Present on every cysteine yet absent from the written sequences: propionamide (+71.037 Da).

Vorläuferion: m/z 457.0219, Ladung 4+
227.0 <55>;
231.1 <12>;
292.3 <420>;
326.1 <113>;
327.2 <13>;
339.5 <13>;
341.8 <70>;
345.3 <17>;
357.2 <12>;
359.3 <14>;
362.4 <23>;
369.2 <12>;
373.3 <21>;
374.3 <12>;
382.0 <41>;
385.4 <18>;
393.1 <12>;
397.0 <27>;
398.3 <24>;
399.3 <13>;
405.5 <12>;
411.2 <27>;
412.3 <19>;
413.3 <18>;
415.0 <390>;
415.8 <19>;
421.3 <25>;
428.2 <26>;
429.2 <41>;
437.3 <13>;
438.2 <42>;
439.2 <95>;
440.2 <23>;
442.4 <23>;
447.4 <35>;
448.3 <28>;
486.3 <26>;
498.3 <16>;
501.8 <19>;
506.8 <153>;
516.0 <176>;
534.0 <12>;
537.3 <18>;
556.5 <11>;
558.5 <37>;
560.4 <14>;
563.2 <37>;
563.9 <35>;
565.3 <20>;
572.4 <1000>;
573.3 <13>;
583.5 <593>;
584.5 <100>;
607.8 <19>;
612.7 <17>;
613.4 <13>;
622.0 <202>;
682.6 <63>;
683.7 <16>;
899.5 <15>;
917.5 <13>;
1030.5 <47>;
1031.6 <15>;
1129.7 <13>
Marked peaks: 292.3 y5++, 341.8 y6++, 373.3 y3+, 398.3 y7++, 486.3 y4+, 506.8 b9-H2O++, 516.0 b9++, 572.4 b10++, 583.5 y5+, 584.5 y5+ isotope, 622.0 b11++, 682.6 y6+, 683.7 y6+ isotope, 1030.5 b9+, 1031.6 b9+ isotope
Plausible peptides:
- SEKNEEISIIVPIIIK (99%)
Modified residues: none
Elemental formula: C83H145N19O26
Monoisotopic mass: 1824.0608 Da
Order taken from the database: S1-I9, I14-K16

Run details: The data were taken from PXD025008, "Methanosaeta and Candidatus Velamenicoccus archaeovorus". The protein sample was treated with trypsin for digestion. Spectra were recorded on LTQ Orbitrap Velos using CID fragmentation. Fragment m/z values are accurate only to about 0.5.